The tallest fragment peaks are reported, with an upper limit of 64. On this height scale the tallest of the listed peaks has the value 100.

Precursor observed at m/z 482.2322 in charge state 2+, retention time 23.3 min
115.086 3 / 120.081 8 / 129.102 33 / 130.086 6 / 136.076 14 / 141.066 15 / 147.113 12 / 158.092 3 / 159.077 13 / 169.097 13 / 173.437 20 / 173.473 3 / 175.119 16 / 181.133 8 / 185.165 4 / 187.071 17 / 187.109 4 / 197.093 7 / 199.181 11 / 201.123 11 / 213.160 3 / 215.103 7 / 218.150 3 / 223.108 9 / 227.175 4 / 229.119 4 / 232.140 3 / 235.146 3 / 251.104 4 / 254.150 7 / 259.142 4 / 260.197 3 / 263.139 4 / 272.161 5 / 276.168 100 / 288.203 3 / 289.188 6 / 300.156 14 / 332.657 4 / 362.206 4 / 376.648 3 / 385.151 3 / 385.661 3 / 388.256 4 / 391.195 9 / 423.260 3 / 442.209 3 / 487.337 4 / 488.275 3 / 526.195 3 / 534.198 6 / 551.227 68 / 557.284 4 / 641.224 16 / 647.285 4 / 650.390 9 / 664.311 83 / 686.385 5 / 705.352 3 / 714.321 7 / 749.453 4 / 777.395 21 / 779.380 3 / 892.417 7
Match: ADILC[Carbamidomethyl]DTR [99%]
PTMs: carbamidomethylation on C5
Molecular formula: C38H66N12O15S
Mass error: +0.7 ppm
Bond coverage: 7 of 7
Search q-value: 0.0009
Neutral mass: 962.450 Da
Ions assigned: 158.092 is y1-NH3 | 159.077 is a2 | 175.119 is y1 | 187.071 is b2 | 199.181 is internal IL-CO | 201.123 is internal DI-CO | 227.175 is internal IL | 229.119 is internal DI | 259.142 is y2-NH3 | 272.161 is a3 | 276.168 is y2 | 300.156 is b3 | 332.657 is y5²⁺ | 391.195 is y3 | 534.198 is y4-NH3 | 551.227 is y4 | 647.285 is y5-NH3 | 664.311 is y5 | 777.395 is y6 | 892.417 is y7

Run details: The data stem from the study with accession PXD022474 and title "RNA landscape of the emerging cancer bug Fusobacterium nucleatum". Taxon: Fusobacterium nucleatum subsp. nucleatum ATCC 23726. Sample conditions: strain: ATCC 23726. The digesting enzyme was trypsin. Measured on Orbitrap Fusion (HCD).